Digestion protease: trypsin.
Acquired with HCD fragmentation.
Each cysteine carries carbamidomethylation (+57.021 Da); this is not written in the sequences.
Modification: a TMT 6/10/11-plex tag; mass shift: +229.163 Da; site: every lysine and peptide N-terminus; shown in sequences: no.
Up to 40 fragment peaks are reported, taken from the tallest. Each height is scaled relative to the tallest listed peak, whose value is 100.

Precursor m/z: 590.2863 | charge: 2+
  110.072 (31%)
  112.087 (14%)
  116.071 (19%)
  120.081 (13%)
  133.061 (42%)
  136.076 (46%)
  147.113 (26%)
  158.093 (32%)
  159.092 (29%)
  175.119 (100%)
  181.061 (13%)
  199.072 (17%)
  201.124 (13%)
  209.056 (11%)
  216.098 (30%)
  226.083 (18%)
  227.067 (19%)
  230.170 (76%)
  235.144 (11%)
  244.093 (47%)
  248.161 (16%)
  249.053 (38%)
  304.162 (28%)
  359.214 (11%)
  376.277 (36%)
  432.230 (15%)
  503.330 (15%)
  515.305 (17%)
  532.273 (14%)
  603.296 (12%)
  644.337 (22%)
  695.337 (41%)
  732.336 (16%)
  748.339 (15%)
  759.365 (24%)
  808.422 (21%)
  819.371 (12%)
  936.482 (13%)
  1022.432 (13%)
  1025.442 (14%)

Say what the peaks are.
y1 +R = 175.119 | y6 = 748.339 | b2 +SD = 432.230 | b4 +NG = 603.296 | b5 +E = 732.336 | b6 +S = 819.371 | y1-NH3 = 158.093 | imm(R-NH3) = 112.087 | imm(W) = 159.092 | tag ion = 230.170

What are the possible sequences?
{"SDNGESWR": "strong, 90%"}

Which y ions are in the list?
y1 and y6.

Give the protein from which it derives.
Ankyrin (Ank, Q24241), residues 1030 to 1037.

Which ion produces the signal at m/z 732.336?
The signal at m/z 732.336 is annotated b5: the first 5 residues (SDNGE), charge 1+.